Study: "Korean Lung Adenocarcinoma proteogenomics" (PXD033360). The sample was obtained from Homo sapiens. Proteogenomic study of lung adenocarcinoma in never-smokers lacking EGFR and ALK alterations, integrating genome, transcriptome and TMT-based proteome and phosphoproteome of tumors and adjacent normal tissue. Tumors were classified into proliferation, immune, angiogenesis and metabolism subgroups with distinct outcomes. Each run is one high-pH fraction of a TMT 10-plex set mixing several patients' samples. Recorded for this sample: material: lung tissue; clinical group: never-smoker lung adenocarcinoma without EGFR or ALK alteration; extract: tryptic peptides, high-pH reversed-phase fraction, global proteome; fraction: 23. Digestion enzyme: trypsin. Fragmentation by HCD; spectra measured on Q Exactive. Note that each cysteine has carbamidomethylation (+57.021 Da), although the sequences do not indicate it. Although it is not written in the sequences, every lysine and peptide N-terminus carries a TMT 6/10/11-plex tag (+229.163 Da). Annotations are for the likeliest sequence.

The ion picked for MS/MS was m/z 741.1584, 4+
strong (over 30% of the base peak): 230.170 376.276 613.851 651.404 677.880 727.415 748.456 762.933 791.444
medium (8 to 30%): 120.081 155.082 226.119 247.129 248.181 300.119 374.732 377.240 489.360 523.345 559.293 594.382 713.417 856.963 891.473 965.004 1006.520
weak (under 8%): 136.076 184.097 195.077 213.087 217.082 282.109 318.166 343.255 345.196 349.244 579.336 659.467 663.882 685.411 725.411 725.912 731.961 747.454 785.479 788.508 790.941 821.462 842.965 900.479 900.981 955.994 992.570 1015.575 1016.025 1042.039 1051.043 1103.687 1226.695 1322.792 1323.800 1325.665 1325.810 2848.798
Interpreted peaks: 376.276 = y1+, 523.345 = y2+, 594.382 = y3+, 651.404 = y4+, 748.456 = y5+, 374.732 = y5++, 345.196 = b1+, 559.293 = b3+, 1226.695 = b9+, 613.851 = b9++, 677.880 = b10++, 727.415 = b11++, 762.933 = b12++, 791.444 = b13++, 856.963 = b14++, 900.479 = b15++, 965.004 = b16++, 1051.043 = b18++, 891.473 = b15-H2O++, 955.994 = b16-H2O++, 1006.520 = b17-H2O++, 1042.039 = b18-H2O++, 155.082 = int. PG, 217.082 = int. SE, 226.119 = int. PGA, 120.081 = imm(F), 230.170 = cleaved tag, 900.981 = b15++ M+1
Proposed peptide: DVDRIIGLDQVAGMSETALPGAFK
Conf.: 99%
Could also be: none in contention
Modifications: only the fixed ones | Calculated mass: 2960.6047 Da | Error: -0.1 ppm | Explained intensity: 75% | Bonds covered: 16 of 23 | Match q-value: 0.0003 | Protein: Myosin-9 (MYH9, P35579) | Residues: 614-637 | Species: Homo sapiens | Precursor neutral mass: 2960.604 Da | Residues whose order the peaks leave open: V2-D3, R4-D9, T17-A18
Another precursor seems to contribute: FTTLEGLLK/2 at m/z 740.46, with 489.360 = y2+, 579.336 = b3+, 659.467 = y4+, 788.508 = y5+, 821.462 = b5+, 1103.687 = y8+